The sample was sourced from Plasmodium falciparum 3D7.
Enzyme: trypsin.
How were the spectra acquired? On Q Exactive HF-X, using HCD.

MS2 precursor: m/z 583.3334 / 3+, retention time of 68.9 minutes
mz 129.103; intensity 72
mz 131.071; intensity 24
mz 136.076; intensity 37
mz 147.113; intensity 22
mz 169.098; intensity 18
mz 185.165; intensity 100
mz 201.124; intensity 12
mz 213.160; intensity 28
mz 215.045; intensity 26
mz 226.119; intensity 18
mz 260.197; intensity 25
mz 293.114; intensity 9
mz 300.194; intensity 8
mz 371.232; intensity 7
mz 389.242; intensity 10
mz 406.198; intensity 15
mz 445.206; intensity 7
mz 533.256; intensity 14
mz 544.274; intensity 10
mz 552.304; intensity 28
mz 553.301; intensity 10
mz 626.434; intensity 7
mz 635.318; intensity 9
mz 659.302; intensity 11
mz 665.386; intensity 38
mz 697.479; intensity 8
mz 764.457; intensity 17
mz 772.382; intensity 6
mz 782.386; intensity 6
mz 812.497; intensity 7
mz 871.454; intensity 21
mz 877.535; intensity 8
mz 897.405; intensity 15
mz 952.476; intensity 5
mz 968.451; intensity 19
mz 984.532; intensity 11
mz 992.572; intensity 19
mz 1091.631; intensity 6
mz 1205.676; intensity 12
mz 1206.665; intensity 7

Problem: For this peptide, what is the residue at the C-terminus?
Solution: K, lysine.

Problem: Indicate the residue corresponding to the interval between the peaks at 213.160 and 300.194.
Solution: Spacing 87.034 -> serine (S), residue mass 87.032.

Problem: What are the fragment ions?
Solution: y1-H2O+ (129.103) | Imm-Y (136.076) | y1+ (147.113) | a2+ (185.165) | b2+ (213.160) | y2+ (260.197) | int(YE) (293.114) | b3+ (300.194) | y3-H2O+ (371.232) | y3+ (389.242) | int(LYE) (406.198) | int(SDKN) (445.206) | y4+ (552.304) | y5+ (665.386) | y6+ (764.457) | b8+ (871.454) | y7+ (877.535) | b9+ (984.532) | y8+ (992.572) | y9+ (1091.631) | y10+ (1205.676)

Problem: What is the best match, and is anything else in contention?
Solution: LVSDKNVDLVLYELK [high]

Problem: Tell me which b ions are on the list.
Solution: b2, b3, b8 and b9.

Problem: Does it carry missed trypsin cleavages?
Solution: 1, after K5.

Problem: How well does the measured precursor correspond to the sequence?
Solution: Against the calculated m/z of 583.3329, the error is +0.9 ppm.